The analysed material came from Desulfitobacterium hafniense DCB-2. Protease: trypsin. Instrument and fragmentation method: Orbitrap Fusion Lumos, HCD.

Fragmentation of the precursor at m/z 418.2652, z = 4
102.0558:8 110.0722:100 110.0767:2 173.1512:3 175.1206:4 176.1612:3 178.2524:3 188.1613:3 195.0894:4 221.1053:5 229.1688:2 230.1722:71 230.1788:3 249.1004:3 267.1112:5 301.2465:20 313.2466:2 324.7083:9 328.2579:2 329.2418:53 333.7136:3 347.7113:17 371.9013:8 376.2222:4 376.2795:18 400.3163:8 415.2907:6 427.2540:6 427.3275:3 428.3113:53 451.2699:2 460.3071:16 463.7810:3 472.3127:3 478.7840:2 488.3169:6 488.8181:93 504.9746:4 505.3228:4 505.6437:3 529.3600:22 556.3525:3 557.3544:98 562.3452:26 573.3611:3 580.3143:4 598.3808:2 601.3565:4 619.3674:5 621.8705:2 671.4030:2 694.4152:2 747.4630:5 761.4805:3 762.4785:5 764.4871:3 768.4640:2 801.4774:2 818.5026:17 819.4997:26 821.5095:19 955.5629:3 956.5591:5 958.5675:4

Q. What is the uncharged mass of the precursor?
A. The calculation (m/z − 1.00728) × 4 returns 1669.032 Da.

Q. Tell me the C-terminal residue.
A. K = lysine.

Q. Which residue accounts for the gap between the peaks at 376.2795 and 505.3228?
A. The gap is 129.0433, which matches glutamate (E), residue mass 129.0426.

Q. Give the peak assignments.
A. 376.2795 -> y1+ +K[TMT6plex] | 505.3228 -> y2+ +E | 562.3452 -> y3+ +G | 460.3071 -> y4++ +K[TMT6plex] | 488.8181 -> y5++ +G | 371.9013 -> y6+++ +H | 621.8705 -> y7++ +E | 671.4030 -> y8++ +V | 329.2418 -> b1+ +[TMT6plex]-V | 428.3113 -> b2+ +V | 557.3544 -> b3+ +E | 694.4152 -> b4+ +H | 347.7113 -> b4++ | 376.2222 -> b5++ +G | 301.2465 -> a1+ | 400.3163 -> a2+ | 529.3600 -> a3+ | 195.0894 -> internal-HG | 249.1004 -> internal-EH-H2O | 267.1112 -> internal-EH | 415.2907 -> internal-GK[TMT6plex] | 472.3127 -> internal-GK[TMT6plex]G | 601.3565 -> internal-GK[TMT6plex]GE | 102.0558 -> imm(E) | 110.0722 -> imm(H) | 230.1722 -> cleaved tag

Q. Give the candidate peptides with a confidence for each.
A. {"[TMT6plex]-VVEHGK[TMT6plex]GEK[TMT6plex]": "99%"}

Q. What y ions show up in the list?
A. y1, y2, y3, y4, y5, y6, y7 and y8.

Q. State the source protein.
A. Large ribosomal subunit protein bL21 (rplU, B8FUS3), residues 63 to 71.

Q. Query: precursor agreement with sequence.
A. Calculated m/z: 418.2606; error: +11.1 ppm.